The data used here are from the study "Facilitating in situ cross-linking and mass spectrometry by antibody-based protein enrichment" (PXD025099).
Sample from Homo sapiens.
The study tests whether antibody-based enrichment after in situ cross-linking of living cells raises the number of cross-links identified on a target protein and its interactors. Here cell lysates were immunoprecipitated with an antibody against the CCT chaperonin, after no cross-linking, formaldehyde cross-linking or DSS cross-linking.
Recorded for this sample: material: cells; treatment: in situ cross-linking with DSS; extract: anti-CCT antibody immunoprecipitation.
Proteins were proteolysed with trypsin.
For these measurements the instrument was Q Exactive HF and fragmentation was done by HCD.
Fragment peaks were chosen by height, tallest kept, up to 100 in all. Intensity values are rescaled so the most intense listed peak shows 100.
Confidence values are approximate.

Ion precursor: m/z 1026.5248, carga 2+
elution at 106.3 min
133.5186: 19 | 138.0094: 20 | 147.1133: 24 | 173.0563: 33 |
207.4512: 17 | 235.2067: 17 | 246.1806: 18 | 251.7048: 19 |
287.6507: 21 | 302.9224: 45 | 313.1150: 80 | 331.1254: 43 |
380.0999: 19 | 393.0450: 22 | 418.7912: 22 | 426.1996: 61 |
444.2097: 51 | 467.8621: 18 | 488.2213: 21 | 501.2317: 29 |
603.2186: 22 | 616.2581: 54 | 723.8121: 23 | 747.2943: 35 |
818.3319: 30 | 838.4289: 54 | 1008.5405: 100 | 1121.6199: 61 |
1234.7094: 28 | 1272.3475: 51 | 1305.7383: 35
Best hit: (carb)-EGTIGDMAILGITESFQVK
Confidence: 90%
Calculated mass: 2051.0245 Da
Error: +5.1 ppm
Explained intensity: 67%
Species: Homo sapiens
Residues whose order the peaks leave open: G2-T3, G11-I12, T13-Q17
Peak labels:
y1	147.1133
b1	173.0563
y2	246.1806
b3-H2O	313.1150
b3	331.1254
b4-H2O	426.1996
b4	444.2097
b5	501.2317
b6	616.2581
b7	747.2943
b8	818.3319
y7	838.4289
y9	1008.5405
y10	1121.6199
y11	1234.7094
y12	1305.7383